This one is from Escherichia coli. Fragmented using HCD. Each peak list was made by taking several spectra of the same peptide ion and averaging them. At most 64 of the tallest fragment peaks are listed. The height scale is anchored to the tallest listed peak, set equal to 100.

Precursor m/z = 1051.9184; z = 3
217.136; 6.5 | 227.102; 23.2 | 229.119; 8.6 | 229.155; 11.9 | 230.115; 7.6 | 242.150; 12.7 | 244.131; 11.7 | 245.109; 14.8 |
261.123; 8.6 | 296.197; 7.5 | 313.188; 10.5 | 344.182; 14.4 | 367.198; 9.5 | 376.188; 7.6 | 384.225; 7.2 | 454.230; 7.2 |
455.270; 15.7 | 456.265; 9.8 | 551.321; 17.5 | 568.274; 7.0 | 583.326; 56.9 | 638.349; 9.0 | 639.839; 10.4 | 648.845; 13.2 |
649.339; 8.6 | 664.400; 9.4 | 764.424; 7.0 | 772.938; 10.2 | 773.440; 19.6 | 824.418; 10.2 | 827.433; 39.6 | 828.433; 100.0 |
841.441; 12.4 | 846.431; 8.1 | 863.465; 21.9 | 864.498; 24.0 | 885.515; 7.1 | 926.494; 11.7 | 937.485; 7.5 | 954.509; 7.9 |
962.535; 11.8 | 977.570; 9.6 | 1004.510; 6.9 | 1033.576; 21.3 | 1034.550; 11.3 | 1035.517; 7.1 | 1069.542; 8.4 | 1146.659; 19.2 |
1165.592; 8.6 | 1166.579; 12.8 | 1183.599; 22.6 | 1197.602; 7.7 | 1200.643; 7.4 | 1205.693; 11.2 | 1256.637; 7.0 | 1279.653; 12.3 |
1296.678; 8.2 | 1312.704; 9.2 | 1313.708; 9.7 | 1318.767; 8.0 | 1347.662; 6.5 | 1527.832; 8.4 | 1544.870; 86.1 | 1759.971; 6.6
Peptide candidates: {"QLAALNTEIDNIVTLPELNNLSIIYQIK": "high"}
Mods: none
Formula: C142H237N35O45
Theoretical neutral mass: 3152.7333 Da
Matched intensity: 36%
Cleavages seen: 13 of 27
Source protein: Transcriptional activator CadC (cadC, P23890)
Order taken from the database: Q1-L2, L5-E8, V13-L15, P16-E17, N19-I23, Y25-K28
Fragment annotation: 242.150 b2; 313.188 b3; 344.182 int TEI; 367.198 b4-17; 384.225 b4; 454.230 int PELN; 551.321 y4; 568.274 int PELNN; 664.400 y5; 764.424 y13-17(2+); 772.938 y13(2+); 824.418 b8-17; 841.441 b8; 937.485 b9-17; 954.509 b9; 1069.542 b10; 1165.592 b11-18; 1166.579 b11-17; 1183.599 b11; 1205.693 y10; 1279.653 b12-17; 1296.678 b12; 1318.767 y11; 1527.832 y13-17; 1544.870 y13